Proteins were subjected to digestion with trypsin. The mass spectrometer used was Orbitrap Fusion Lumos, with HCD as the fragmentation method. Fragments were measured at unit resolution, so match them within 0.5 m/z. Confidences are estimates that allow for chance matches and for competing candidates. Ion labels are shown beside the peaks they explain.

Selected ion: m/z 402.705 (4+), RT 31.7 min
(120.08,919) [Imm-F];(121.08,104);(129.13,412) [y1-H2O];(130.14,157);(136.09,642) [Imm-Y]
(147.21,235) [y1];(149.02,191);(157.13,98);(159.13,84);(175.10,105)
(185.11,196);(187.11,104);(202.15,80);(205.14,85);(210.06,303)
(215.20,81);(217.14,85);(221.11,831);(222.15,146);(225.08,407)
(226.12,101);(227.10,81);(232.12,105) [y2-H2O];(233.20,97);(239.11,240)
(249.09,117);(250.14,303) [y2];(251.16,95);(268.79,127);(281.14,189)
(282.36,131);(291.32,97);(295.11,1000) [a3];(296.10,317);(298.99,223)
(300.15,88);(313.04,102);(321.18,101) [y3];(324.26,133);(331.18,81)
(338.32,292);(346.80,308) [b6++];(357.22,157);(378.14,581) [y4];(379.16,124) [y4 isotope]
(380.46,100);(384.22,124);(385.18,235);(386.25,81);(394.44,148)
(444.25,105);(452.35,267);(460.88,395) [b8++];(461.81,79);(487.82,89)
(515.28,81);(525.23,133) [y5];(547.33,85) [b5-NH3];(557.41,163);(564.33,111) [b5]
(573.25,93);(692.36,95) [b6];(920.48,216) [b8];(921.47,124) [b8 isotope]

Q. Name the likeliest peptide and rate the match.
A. KGHQLQLDYFGACK 99%

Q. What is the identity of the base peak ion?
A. That peak, m/z 295.11, is a3: the first 3 residues (KGH), charge 1+, minus CO.

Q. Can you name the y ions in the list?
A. y1, y2, y3, y4 and y5.